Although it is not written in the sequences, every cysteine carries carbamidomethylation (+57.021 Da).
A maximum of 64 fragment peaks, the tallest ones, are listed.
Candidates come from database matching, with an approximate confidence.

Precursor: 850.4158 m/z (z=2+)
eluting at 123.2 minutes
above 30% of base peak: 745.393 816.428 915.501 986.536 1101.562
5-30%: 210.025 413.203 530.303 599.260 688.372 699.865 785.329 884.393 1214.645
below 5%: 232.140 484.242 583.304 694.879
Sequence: ADDPSLDAVAGGTGGALGR
Certainty: 99%
Mods: none | Calculated mass: 1698.8173 Da | Error: -0.1 ppm | Organism: Pseudomonas putida | Residues whose order the peaks leave open: A1-D3, P4-S5, G12-T13, G14-L17, G18-R19
Annotated peaks: y2 232.14; DPSL internal 413.20; PSLDA internal 484.24; y6 530.30; PSLDAV internal 583.30; b6 599.26; y8 688.37; y16²⁺ 699.87; y9 745.39; b8 785.33; y10 816.43; b9 884.39; y11 915.50; y12 986.54; y13 1101.56; y14 1214.65

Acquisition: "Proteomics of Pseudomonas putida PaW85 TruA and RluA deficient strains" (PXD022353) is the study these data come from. The sample material stems from Pseudomonas putida KT2440. Sample details: strain: PaW85 (KT2440 isogenic); material: whole cells; genotype: rluA deletion; medium: M9 glucose + casamino acids; time: mid-log phase. The peptides come from proteins digested with trypsin. Tandem mass spectra were obtained on LTQ Orbitrap XL.